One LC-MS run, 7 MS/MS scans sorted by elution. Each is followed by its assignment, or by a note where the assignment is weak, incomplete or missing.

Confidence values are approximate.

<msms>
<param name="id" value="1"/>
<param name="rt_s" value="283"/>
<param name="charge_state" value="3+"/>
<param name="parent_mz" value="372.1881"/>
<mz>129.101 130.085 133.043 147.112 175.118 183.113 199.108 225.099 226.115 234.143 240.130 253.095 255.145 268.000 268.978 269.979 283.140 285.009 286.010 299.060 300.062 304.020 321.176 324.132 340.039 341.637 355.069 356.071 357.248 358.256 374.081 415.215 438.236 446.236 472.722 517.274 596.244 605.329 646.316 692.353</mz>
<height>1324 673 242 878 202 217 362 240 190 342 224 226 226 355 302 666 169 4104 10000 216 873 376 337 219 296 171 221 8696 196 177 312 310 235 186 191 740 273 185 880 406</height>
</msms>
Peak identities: 129.101 = y_1-H2O, 130.085 = y_1-NH3, 147.112 = y_1, 234.143 = y_2, 321.176 = y_3, 415.215 = y_8²⁺, 472.722 = y_9²⁺, 605.329 = y_6, 692.353 = y_7
Rank 1: VADHSGQVSSK
Confidence: good
Lower-ranked matches: none close
Monoisotopic mass: 1113.5415 Da; Matched intensity: 13%; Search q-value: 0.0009; Protein's organism: Mus musculus; Order not shown by the fragments: V1-A2, G6-V8

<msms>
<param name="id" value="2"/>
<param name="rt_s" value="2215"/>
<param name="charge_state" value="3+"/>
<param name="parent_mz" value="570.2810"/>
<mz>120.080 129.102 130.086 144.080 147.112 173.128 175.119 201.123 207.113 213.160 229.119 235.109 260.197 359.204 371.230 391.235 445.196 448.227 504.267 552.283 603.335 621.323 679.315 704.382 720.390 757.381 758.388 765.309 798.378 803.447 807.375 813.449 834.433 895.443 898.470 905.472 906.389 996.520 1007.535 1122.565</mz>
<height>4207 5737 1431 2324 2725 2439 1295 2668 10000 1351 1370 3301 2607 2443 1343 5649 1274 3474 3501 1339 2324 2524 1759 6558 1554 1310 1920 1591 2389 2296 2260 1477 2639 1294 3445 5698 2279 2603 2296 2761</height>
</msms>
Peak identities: 120.080 = immonium F, 129.102 = y_1-H2O, 130.086 = y_1-NH3, 147.112 = y_1, 201.123 = a_2, 229.119 = b_2, 260.197 = y_2, 371.230 = y_3-H2O, 445.196 = int(TVDE), 504.267 = y_4, 603.335 = y_5, 704.382 = y_6, 798.378 = y_14²⁺, 803.447 = y_7, 906.389 = b_8, 1007.535 = y_9, 1122.565 = y_10
Rank 1: IDDDKDGFVTVDELK
Confidence: firm
Lower-ranked matches: none close
Monoisotopic mass: 1707.8203 Da; Matched intensity: 43%; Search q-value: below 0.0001; Protein's organism: Mus musculus; Order not shown by the fragments: D3-K5, G7-F8, D12-E13

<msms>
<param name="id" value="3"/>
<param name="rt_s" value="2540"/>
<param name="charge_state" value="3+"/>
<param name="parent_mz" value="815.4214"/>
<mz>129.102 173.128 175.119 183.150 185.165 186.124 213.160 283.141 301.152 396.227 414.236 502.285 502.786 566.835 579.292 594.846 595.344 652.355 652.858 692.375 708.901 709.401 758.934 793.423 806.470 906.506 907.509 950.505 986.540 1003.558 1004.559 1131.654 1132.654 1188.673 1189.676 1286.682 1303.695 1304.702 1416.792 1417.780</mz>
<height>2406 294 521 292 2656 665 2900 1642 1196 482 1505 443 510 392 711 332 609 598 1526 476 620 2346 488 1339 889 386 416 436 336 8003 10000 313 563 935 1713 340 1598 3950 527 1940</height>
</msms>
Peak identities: 173.128 = a_2, 175.119 = y_1, 652.858 = y_12-H2O²⁺, 950.505 = y_9, 1304.702 = y_12-H2O
Rank 1: SIVVTNYEESIKMPINEPAPGR
Confidence: tentative
Lower-ranked matches: FEAEPLPENTNRQLLLQFER, speculative
The fragments do not clearly separate these candidates.

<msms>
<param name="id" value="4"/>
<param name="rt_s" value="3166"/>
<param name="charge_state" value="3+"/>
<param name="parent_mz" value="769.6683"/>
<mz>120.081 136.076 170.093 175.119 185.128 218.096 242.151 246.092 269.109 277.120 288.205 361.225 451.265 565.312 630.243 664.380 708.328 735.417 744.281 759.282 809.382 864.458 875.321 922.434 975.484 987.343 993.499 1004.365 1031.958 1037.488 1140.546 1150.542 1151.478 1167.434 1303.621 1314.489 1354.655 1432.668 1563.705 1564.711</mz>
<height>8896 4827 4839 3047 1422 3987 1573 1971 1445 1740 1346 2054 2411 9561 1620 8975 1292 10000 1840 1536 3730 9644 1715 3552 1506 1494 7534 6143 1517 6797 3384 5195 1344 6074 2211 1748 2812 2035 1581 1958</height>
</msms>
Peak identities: 120.081 = immonium F, 136.076 = immonium Y, 175.119 = y_1, 218.096 = a_2, 246.092 = b_2, 269.109 = int(MH), 277.120 = int(FE), 288.205 = y_2, 451.265 = y_3, 565.312 = y_4, 664.380 = y_5, 708.328 = y_11-NH3²⁺, 735.417 = y_6, 744.281 = b_6, 864.458 = y_7, 875.321 = b_7, 975.484 = y_8-H2O, 987.343 = b_8-NH3, 993.499 = y_8, 1004.365 = b_8, 1140.546 = y_9, 1167.434 = b_9, 1303.621 = y_10, 1314.489 = b_10, 1432.668 = y_11, 1563.705 = y_12, 1564.711 = y_12 isotope
Rank 1: NMETMHMEYFEEAVNYLR
Confidence: firm
Lower-ranked matches: none close
Monoisotopic mass: 2305.9806 Da; Matched intensity: 74%; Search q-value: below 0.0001; Protein's organism: Mus musculus; Order not shown by the fragments: N1-M2, E3-H6

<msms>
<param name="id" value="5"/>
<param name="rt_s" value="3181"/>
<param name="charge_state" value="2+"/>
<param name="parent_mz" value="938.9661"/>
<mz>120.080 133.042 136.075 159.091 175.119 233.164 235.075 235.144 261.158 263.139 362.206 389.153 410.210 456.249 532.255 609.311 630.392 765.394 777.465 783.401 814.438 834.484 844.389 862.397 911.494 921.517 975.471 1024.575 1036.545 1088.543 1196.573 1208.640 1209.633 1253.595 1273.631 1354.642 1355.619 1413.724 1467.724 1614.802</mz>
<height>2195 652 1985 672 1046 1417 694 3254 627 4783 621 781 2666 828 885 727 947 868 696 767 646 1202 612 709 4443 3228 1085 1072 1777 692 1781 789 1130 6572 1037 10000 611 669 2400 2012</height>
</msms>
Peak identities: 120.080 = immonium F, 133.042 = immonium C(cam), 136.075 = immonium Y, 175.119 = y_1, 233.164 = int(FI-CO), 235.144 = a_2, 261.158 = int(FI), 263.139 = b_2, 362.206 = int(FIT), 410.210 = b_3, 630.392 = y_6, 777.465 = y_7, 834.484 = y_8, 921.517 = y_9, 1036.545 = y_10, 1196.573 = y_11, 1253.595 = y_12, 1354.642 = y_13, 1467.724 = y_14, 1614.802 = y_15
Rank 1: YVFITGC(cam)DSGFGTLLAR
Confidence: firm
Lower-ranked matches: none close
Monoisotopic mass: 1875.9189 Da; Matched intensity: 72%; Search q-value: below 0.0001; Protein's organism: Mus musculus; Order not shown by the fragments: Y1-V2, G12-A16

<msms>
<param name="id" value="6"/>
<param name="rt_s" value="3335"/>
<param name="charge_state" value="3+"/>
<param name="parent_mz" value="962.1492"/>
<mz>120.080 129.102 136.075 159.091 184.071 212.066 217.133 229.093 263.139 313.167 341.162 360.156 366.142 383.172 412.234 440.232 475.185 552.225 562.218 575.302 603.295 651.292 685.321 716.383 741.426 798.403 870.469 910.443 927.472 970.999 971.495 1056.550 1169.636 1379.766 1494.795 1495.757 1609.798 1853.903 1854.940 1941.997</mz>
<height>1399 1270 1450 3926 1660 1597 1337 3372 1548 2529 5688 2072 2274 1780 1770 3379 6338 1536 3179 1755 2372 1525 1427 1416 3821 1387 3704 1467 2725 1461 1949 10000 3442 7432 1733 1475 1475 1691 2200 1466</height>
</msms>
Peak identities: 120.080 = immonium F, 129.102 = y_1-H2O, 136.075 = immonium Y, 159.091 = immonium W, 212.066 = b_2-NH3, 229.093 = b_2, 263.139 = int(VY), 341.162 = int(PGW), 360.156 = int(PFD), 366.142 = b_4-NH3, 383.172 = b_4, 440.232 = int(PGWV), 475.185 = int(PFDD), 552.225 = b_5-NH3, 603.295 = int(PGWVY), 651.292 = b_6-NH3, 685.321 = int(PFDDPL), 716.383 = int(PGWVYI), 741.426 = y_7, 870.469 = y_8, 927.472 = y_16²⁺, 970.999 = y_17²⁺, 971.495 = y_17²⁺ isotope, 1056.550 = y_9, 1169.636 = y_10, 1379.766 = y_12, 1494.795 = y_13
Rank 1: NNPGWVYISPFDDPLIWEGHTSLVK
Confidence: good
Lower-ranked matches: none close
Monoisotopic mass: 2883.4232 Da; Matched intensity: 78%; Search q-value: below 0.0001; Protein's organism: Mus musculus; Order not shown by the fragments: P3-G4, W5-I8, P10-D12, P14-L15, G19-K25

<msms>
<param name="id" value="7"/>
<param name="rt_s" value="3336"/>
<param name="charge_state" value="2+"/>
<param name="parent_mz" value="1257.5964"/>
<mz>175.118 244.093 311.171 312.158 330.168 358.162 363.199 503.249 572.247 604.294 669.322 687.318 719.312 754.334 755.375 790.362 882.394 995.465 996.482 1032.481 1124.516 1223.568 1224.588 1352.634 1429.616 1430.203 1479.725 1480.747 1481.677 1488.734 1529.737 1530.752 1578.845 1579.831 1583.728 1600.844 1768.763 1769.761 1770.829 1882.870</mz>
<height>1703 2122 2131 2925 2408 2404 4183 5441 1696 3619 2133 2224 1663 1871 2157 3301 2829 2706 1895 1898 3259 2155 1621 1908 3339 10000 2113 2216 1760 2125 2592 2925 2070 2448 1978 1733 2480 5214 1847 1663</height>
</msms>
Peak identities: 244.093 = b_2, 503.249 = y_5, 604.294 = y_6, 719.312 = y_7, 790.362 = y_8, 1032.481 = y_10
Rank 1: DQAQEDAQVAAEILEIADTPSGDK
Confidence: good
Lower-ranked matches: none close
Monoisotopic mass: 2513.1769 Da; Matched intensity: 17%; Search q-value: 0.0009; Protein's organism: Mus musculus; Order not shown by the fragments: D1-Q2, A3-L14, E15-I16, P20-K24

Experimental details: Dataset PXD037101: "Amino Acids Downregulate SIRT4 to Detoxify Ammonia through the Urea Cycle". organism=Mus musculus. The study asks how amino acids regulate ammonia removal and shows that SIRT4 removes lysine carbamylation from ornithine transcarbamylase (OTC K307) to inactivate it. These two runs are carbamyl-lysine-enriched peptide analyses of mouse liver, used to screen for carbamylated proteins. The protein sample was treated with trypsin for digestion. The peptide ions were fragmented by HCD; the mass spectrometer was Orbitrap Fusion Lumos.